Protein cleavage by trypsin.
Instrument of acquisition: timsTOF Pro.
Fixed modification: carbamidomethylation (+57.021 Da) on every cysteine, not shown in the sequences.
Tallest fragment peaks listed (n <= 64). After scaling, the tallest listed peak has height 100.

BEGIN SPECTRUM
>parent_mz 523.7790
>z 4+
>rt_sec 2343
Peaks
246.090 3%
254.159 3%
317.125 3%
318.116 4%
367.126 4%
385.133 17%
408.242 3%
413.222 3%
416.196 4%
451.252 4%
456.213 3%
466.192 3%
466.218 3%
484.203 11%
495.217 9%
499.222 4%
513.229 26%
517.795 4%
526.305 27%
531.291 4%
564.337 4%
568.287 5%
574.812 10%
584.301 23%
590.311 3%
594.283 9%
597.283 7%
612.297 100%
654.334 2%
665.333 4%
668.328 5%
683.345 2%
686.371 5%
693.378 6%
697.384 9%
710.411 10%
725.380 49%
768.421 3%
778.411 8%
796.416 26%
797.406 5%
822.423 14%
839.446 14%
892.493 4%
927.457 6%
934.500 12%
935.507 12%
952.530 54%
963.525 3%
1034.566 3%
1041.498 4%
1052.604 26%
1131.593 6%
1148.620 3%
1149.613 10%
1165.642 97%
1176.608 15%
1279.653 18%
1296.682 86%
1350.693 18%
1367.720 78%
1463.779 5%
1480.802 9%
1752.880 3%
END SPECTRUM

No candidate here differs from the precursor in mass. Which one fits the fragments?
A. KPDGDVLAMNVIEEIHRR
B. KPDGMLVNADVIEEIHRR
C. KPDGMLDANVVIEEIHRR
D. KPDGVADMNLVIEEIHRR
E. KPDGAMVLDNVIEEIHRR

(A)

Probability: 99%
Explained peaks: 246.090 = int MN; 317.125 = int AMN; 385.133 = int PDGD; 416.196 = int AMNV; 451.252 = y(3)-NH3+; 484.203 = int PDGDV; 495.217 = b(5)-H2O+; 513.229 = b(5)+; 526.305 = y(8)++; 564.337 = y(4)-NH3+; 574.812 = y(9)-NH3++; 584.301 = a(6)+; 594.283 = b(6)-H2O+; 597.283 = int PDGDVL; 612.297 = b(6)+; 693.378 = y(5)-NH3+; 697.384 = a(7)+; 725.380 = b(7)+; 768.421 = a(8)+; 778.411 = b(8)-H2O+; 796.416 = b(8)+; 822.423 = y(6)-NH3+; 839.446 = y(6)+; 927.457 = b(9)+; 935.507 = y(7)-NH3+; 952.530 = y(7)+; 1034.566 = y(8)-NH3+; 1041.498 = b(10)+; 1148.620 = y(9)-NH3+; 1165.642 = y(9)+; 1279.653 = y(10)-NH3+; 1296.682 = y(10)+; 1350.693 = y(11)-NH3+; 1367.720 = y(11)+; 1463.779 = y(12)-NH3+; 1480.802 = y(12)+